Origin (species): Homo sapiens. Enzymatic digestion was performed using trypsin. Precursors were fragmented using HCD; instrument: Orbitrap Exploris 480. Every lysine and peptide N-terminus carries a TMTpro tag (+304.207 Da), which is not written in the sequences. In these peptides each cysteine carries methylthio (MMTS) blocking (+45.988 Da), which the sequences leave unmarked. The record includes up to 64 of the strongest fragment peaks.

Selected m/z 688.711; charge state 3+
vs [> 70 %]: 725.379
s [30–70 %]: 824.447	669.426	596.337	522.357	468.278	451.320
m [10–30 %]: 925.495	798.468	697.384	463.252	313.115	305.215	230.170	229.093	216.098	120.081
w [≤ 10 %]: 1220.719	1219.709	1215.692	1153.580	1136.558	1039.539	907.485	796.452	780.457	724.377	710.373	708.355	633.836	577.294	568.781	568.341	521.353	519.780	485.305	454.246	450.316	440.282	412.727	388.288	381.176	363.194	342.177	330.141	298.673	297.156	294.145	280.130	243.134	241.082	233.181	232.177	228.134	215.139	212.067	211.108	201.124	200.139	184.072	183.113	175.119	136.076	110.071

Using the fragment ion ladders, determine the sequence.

The neutral mass is 2063.111 Da for the 3+ precursor at m/z 688.711.

y ladder (C-terminus first), start = water + proton (19.018):
y1 451.320: +432.302 = K(+304.21)
y2 522.357: +71.037 = A
y3 669.426: +147.069 = F
y4 798.468: +129.042 = E
Interval from the last y ion to the full peptide (MH+): 1265.65 = residues not identified by this step

b ions: N-terminus first, starting mass one proton (1.007):
b1 468.278: +467.271 = Y with the terminal +304.21
b2 596.337: +128.059 = Q
b3 725.379: +129.042 = E
b4 824.447: +99.068 = V
b5 925.495: +101.048 = T
b6 1039.539: +114.044 = N
b7 1153.580: +114.041 = N

Between the cleavages of b 1153.580 and y 798.468, by the precursor mass: 113.08 = L/I

Answer: the peptide is YQEVTNNLEFAK, with calculated mass 2063.118 Da. The mass differences alone cannot distinguish L from I.

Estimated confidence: 0.99
What each peak is: 451.320 [y1], 522.357 [y2], 669.426 [y3], 798.468 [y4], 468.278 [b1], 596.337 [b2], 725.379 [b3], 824.447 [b4], 925.495 [b5], 1039.539 [b6], 1153.580 [b7], 780.457 [y4-18], 708.355 [b3-17], 907.485 [b5-18], 1136.558 [b7-17], 440.282 [a1], 568.341 [a2], 697.384 [a3], 796.452 [a4], 183.113 [int(VT-18)], 200.139 [int(NL-28)], 201.124 [int(VT)], 215.139 [int(LE-28)], 216.098 [int(TN)], 228.134 [int(NL)], 229.093 [int(NN)], 243.134 [int(LE)], 330.141 [int(TNN)], 342.177 [int(NNL)], 120.081 [Imm-F], 136.076 [Imm-Y], 305.215 [cleaved tag]